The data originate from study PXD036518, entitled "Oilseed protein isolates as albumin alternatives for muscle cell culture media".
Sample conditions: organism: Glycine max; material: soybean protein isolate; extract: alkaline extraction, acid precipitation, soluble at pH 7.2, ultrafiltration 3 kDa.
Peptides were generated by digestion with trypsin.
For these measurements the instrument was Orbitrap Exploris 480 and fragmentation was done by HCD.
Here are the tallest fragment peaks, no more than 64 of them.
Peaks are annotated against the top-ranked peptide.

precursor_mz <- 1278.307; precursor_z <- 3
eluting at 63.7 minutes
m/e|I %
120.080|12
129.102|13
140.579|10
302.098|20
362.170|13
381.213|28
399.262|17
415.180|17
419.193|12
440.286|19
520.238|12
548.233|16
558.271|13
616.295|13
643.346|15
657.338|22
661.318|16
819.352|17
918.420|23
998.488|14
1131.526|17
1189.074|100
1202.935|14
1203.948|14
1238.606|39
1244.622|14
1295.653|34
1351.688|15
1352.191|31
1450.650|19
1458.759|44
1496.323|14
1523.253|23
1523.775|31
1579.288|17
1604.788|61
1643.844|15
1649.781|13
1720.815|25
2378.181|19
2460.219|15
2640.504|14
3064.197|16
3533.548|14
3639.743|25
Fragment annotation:
mz,ion
381.213,y3 +SFK
643.346,y5 +YV
1450.650,y12
1649.781,y14 +AK
1720.815,y15 +A
1189.074,y21 2+
1238.606,y22 2+ +V
1351.688,y24 2+ +LI
362.170,b3 +VFD
419.193,b4 +G
548.233,b5 +E
661.318,b6 +L
918.420,b8 +QE
1131.526,b11 +GGV
1244.622,b12 +L
129.102,y1-H2O
520.238,a5
302.098,internal-DGE
415.180,internal-DGEL
657.338,internal-PQNFAV
120.080,F immonium
1352.191,y24 2+ iso1
Best candidate: VFDGELQEGGVLIVPQNFAVAAKSQSDNFEYVSFK (prob. 0.90)
Mods: none
Elemental formula: C175H262N42O55
Calculated monoisotopic mass: 3831.8996 Da
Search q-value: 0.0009
From protein: Glycinin G2 (GY2, P04405)